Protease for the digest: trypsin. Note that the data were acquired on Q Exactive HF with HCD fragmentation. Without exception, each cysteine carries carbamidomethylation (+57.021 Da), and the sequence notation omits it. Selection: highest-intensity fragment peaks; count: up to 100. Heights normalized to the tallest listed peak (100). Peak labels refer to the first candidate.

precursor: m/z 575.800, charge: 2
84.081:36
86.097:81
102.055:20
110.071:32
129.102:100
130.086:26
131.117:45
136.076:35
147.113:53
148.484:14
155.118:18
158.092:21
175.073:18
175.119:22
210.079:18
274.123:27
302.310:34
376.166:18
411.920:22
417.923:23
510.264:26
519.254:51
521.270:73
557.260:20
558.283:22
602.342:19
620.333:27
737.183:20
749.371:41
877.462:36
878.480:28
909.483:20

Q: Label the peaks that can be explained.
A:
mz,ion
84.08,immonium K-NH3
86.10,immonium L/I
102.06,immonium E
129.10,y1-H2O+
130.09,y1-NH3+
136.08,immonium Y
147.11,y1+
274.12,b2+
519.25,y8++
521.27,y4+
620.33,y5+
749.37,y6+
877.46,y7+

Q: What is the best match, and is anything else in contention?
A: LCKEVPNYK
Estimated confidence: 99%
Lower-ranked matches: none